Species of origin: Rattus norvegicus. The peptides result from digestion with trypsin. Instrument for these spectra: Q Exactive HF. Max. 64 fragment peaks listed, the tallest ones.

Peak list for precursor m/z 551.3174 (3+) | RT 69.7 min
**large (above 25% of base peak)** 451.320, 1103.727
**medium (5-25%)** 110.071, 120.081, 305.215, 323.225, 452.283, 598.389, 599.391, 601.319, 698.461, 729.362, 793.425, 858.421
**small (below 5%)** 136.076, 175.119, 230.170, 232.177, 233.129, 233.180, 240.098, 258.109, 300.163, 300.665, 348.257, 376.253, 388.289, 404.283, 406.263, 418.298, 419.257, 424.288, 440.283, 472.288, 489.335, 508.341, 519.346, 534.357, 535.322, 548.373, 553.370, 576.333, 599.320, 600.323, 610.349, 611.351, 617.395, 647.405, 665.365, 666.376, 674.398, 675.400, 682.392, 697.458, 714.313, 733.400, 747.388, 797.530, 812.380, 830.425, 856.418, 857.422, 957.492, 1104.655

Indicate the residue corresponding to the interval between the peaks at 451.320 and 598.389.
Subtraction gives 147.069, which matches the residue mass of phenylalanine (F) (147.068).

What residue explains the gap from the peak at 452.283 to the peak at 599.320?
The separation is 147.037, consistent with methionine (M) with oxidation at residue mass 147.035.

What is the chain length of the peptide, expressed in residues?
It contains 8 residues.

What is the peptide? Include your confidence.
{"[+304.2071]-FM[+15.9949]EQVVFK[+304.2071]": "99%"}

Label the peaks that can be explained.
451.32 → y1
452.28 → b1
120.08 → imm F
598.39 → y2
305.22 → intact tag
697.46 → y3
599.32 → b2
424.29 → a1
535.32 → b2-CH4SO
856.42 → b4

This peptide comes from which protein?
Actin related protein 3B (Actr3b, A0ABK0LJX9), residues 136 to 143.

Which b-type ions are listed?
b1, b2 and b4.

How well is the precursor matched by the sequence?
Calculation gives m/z 551.3173, hence an error of +0.2 ppm.